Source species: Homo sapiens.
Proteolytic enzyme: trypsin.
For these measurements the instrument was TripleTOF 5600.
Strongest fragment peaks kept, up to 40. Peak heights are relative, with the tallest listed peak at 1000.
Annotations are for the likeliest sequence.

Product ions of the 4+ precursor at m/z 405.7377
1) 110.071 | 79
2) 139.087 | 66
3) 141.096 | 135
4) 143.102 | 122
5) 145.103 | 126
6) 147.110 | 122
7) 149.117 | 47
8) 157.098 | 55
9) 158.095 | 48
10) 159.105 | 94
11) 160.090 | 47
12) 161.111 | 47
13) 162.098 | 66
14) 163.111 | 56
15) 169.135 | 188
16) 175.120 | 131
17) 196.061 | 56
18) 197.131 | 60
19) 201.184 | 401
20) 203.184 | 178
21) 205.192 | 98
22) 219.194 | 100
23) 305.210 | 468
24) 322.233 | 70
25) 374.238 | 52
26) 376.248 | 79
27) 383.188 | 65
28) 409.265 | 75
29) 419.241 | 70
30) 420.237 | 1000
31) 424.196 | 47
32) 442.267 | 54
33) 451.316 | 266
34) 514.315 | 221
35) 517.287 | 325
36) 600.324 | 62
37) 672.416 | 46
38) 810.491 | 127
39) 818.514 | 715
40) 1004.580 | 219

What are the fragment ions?
175.120 = y1 +R; 818.514 = y4 +PNK(itraq8); 1004.580 = y6 +AD; 420.237 = b1 +(itraq8)-D; 517.287 = b2 +P; 158.095 = y1-17; 305.210 = cleaved tag

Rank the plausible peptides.
(itraq8)-DPVADPNK(itraq8)R
Chance of being right: 99%
Close rivals: nothing close

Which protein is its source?
Nicotinamide phosphoribosyltransferase (NAMPT, P43490), residues 416 to 424.